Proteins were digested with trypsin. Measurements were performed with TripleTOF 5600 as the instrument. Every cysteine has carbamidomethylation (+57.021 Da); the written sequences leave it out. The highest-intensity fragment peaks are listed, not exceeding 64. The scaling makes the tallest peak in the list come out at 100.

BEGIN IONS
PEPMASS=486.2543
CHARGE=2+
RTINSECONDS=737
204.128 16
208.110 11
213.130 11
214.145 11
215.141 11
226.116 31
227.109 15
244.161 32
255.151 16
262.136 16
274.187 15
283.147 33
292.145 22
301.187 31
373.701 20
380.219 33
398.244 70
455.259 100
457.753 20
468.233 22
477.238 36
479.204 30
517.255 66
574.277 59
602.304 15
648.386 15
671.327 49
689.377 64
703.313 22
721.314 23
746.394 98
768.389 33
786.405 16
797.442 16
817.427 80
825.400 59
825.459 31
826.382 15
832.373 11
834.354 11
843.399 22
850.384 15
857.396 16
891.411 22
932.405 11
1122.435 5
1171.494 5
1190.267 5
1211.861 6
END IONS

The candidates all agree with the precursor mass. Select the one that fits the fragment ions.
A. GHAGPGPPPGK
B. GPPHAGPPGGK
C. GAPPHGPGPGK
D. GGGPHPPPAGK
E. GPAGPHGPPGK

The answer is E. b and y ions matched: 7 for A, 6 for B, 10 for C, 3 for D and 14 for E.

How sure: 99%
Annotated peaks:
208.110: b3-H2O
226.116: b3
301.187: y3
373.701: y8²⁺
398.244: y4
455.259: y5
457.753: y10²⁺
517.255: b6
574.277: b7
671.327: b8
689.377: y7
746.394: y8
768.389: b9
817.427: y9
825.400: b10